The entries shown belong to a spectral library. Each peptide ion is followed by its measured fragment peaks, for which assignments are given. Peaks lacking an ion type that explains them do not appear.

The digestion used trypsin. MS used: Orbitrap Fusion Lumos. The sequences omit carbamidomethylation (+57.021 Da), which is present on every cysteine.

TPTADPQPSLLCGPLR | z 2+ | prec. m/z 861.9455
101.070 : 0.014 (immonium Q)
155.082 : 0.013 (internal GP)
171.113 : 0.123 (a2)
173.092 : 0.023 (internal TA)
175.118 : 0.029 (y1)
181.097 : 0.018 (b2-H2O)
198.124 : 0.027 (internal PQ-CO)
199.107 : 0.141 (b2)
226.118 : 0.106 (internal PQ)
252.134 : 0.032 (internal PTA-H2O)
270.110 : 0.012 (internal TAD-H2O)
270.143 : 0.023 (internal PTA)
282.143 : 0.049 (b3-H2O)
288.119 : 0.036 (internal TAD)
300.155 : 0.052 (b3)
353.184 : 0.047 (b4-H2O)
371.190 : 0.027 (b4)
385.171 : 0.178 (internal PTAD)
425.253 : 0.018 (y4-NH3)
442.279 : 0.030 (y4)
468.211 : 0.051 (b5-H2O)
486.220 : 0.247 (b5)
506.783 : 0.025 (y9++)
561.807 : 0.021 (y10-H2O++)
585.284 : 0.019 (y5-NH3)
602.309 : 0.043 (y5)
711.328 : 0.021 (b7)
715.388 : 0.047 (y6)
828.471 : 0.021 (y7)
915.512 : 0.038 (y8)
995.533 : 0.015 (y9-NH3)
1012.558 : 0.658 (y9)
1123.587 : 0.030 (y10-NH3)
1140.618 : 0.061 (y10)
1220.642 : 0.024 (y11-NH3)
1237.669 : 1.000 (y11)
1352.693 : 0.118 (y12)
1423.730 : 0.026 (y13)
1524.781 : 0.046 (y14)
Posterior probability: 99%

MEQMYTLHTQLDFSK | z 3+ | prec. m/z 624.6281
101.071 : 0.246 (immonium Q)
102.054 : 0.081 (immonium E)
104.053 : 1.000 (immonium M)
110.071 : 0.448 (immonium H)
120.081 : 0.201 (immonium F)
129.102 : 0.533 (y1-H2O)
130.086 : 0.283 (y1-NH3)
136.076 : 0.850 (immonium Y)
147.113 : 0.497 (y1)
216.133 : 0.112 (y2-H2O)
232.110 : 0.117 (internal QM-CO)
233.095 : 0.965 (a2)
234.145 : 0.464 (y2)
237.122 : 0.170 (internal YT-CO)
240.097 : 0.204 (internal EQ-H2O)
247.107 : 0.078 (internal YT-H2O)
258.108 : 0.202 (internal EQ)
260.106 : 0.125 (internal QM)
261.090 : 0.501 (b2)
265.118 : 0.167 (internal YT)
267.116 : 0.155 (internal MY-CO)
295.111 : 0.079 (internal MY)
371.137 : 0.135 (b3-H2O)
378.147 : 0.084 (internal MYT-H2O)
381.213 : 0.537 (y3)
389.148 : 0.369 (b3)
396.160 : 0.101 (internal MYT)
488.252 : 0.235 (y8++)
496.239 : 0.244 (y4)
609.323 : 0.223 (y5)
737.389 : 0.152 (y6)
742.361 : 0.384 (y12++)
797.390 : 0.116 (y13-H2O++)
820.424 : 0.079 (y7-H2O)
838.429 : 0.879 (y7)
957.482 : 0.427 (y8-H2O)
975.488 : 0.954 (y8)
1070.565 : 0.082 (y9-H2O)
1088.575 : 0.162 (y9)
1171.611 : 0.120 (y10-H2O)
1189.616 : 0.344 (y10)
1334.669 : 0.179 (y11-H2O)
1352.685 : 0.773 (y11)
1593.761 : 0.157 (y13-H2O)
1594.756 : 0.818 (y13-NH3)
1722.817 : 0.248 (y14-H2O)
1740.822 : 0.284 (y14)
Posterior probability: 99%

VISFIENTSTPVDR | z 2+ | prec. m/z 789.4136
112.087 : 0.013 (immonium R-NH3)
120.081 : 0.111 (immonium F)
158.092 : 0.017 (y1-NH3)
169.133 : 0.017 (internal PV-CO)
175.119 : 0.368 (y1)
185.165 : 0.608 (a2)
197.128 : 0.021 (internal PV)
199.108 : 0.015 (internal TP)
201.123 : 0.036 (internal IS)
207.113 : 0.178 (internal SF-CO)
213.160 : 0.337 (b2)
215.139 : 0.027 (internal IE-CO)
216.098 : 0.022 (internal NT)
233.164 : 0.081 (internal FI-CO)
235.107 : 0.199 (internal SF)
243.133 : 0.061 (internal IE)
261.159 : 0.039 (internal FI)
273.119 : 0.023 (y2-NH3)
282.181 : 0.294 (b3-H2O)
290.145 : 0.043 (y2)
300.191 : 0.211 (b3)
312.154 : 0.028 (internal PVD)
327.129 : 0.024 (internal ENT-H2O)
330.181 : 0.101 (internal ISF-H2O)
345.139 : 0.019 (internal ENT)
348.191 : 0.184 (internal ISF)
357.175 : 0.039 (internal IEN)
389.215 : 0.015 (y3)
390.204 : 0.023 (internal FIE)
419.265 : 0.074 (a4)
429.249 : 0.151 (b4-H2O)
447.260 : 0.106 (b4)
461.277 : 0.026 (internal ISFI)
469.241 : 0.131 (y4-NH3)
477.234 : 0.053 (internal SFIE)
486.267 : 0.445 (y4)
532.350 : 0.015 (a5)
560.346 : 0.014 (b5)
570.293 : 0.025 (y5-NH3)
587.315 : 0.134 (y5)
674.346 : 0.306 (y6)
731.368 : 0.010 (y13-NH3++)
757.383 : 0.033 (y7-H2O)
775.394 : 0.270 (y7)
871.430 : 0.037 (y8-H2O)
872.411 : 0.134 (y8-NH3)
889.436 : 0.598 (y8)
1000.460 : 0.306 (y9-H2O)
1018.478 : 1.000 (y9)
1113.555 : 0.016 (y10-H2O)
1114.544 : 0.066 (y10-NH3)
1131.562 : 0.491 (y10)
1261.598 : 0.012 (y11-NH3)
1278.632 : 0.182 (y11)
1347.659 : 0.021 (y12-H2O)
1348.641 : 0.076 (y12-NH3)
1365.661 : 0.647 (y12)
Posterior probability: 99%

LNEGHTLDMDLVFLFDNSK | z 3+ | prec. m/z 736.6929
120.080 : 0.376 (immonium F)
228.134 : 0.085 (b2)
233.166 : 0.175 (internal FL-CO)
261.161 : 0.108 (internal FL)
348.189 : 0.166 (y3)
463.211 : 0.242 (y4)
563.753 : 0.095 (b10++)
610.281 : 0.509 (y5)
723.372 : 0.276 (y6)
870.436 : 0.836 (y7)
880.413 : 0.199 (b8)
969.505 : 0.154 (y8)
1126.483 : 1.000 (b10)
1239.554 : 0.211 (b11)
Posterior probability: 99%

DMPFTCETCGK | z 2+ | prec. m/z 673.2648
104.053 : 0.175 (immonium M)
120.081 : 0.073 (immonium F)
129.102 : 0.212 (y1-H2O)
130.086 : 0.065 (y1-NH3)
147.113 : 0.114 (y1)
186.124 : 0.045 (y2-H2O)
204.135 : 0.165 (y2)
219.079 : 0.499 (a2)
247.074 : 0.297 (b2)
316.129 : 0.087 (a3)
364.164 : 0.163 (y3)
391.128 : 0.069 (internal TCE)
465.212 : 0.210 (y4)
594.254 : 0.152 (y5)
635.248 : 0.049 (internal PFTCE)
754.286 : 0.351 (y6)
837.322 : 0.063 (y7-H2O)
855.332 : 1.000 (y7)
984.389 : 0.056 (y8-H2O)
1002.400 : 0.609 (y8)
1081.444 : 0.430 (y9-H2O)
Posterior probability: 99%